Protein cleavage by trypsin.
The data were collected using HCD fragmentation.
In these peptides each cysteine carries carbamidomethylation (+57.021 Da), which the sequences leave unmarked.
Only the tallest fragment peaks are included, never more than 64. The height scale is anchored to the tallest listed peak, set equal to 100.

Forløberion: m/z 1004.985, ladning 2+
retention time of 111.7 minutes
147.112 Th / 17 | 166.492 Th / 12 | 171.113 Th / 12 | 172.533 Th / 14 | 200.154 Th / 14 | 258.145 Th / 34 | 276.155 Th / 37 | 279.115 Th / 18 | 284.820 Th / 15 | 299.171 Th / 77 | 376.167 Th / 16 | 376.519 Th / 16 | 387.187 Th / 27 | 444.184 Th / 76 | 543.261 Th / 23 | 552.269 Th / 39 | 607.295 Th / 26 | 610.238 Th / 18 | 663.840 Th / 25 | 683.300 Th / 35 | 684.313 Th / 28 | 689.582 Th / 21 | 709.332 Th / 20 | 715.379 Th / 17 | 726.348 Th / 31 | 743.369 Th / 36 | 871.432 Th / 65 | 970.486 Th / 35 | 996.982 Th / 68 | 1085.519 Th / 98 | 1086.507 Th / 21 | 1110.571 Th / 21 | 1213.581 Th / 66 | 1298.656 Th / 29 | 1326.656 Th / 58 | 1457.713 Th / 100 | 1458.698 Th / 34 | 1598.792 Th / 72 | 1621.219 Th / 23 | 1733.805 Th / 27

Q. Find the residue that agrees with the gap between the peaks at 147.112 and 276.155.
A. Difference 129.043, in line with glutamate (E) (residue mass 129.043).

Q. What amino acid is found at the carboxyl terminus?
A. It is lysine (K).

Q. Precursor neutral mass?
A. In daltons, 2007.955, from (m/z − 1.00728) × 2.

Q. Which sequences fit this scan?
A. RGDDVTVQVDQIMFEEK, very strong, 99%

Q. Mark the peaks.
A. 147.112 [y(1)], 258.145 [y(2)-H2O], 276.155 [y(2)], 279.115 [int. MF], 387.187 [y(3)-H2O], 444.184 [b(4)], 543.261 [b(5)], 552.269 [y(4)], 607.295 [b(11)++], 663.840 [b(12)++], 683.300 [y(5)], 715.379 [a(7)], 726.348 [b(7)-NH3], 743.369 [b(7)], 871.432 [b(8)], 970.486 [b(9)], 1085.519 [b(10)], 1213.581 [b(11)], 1326.656 [b(12)], 1457.713 [b(13)], 1733.805 [b(15)]

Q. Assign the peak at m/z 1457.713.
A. That peak, m/z 1457.713, is b(13): the first 13 residues (RGDDVTVQVDQIM), charge 1+.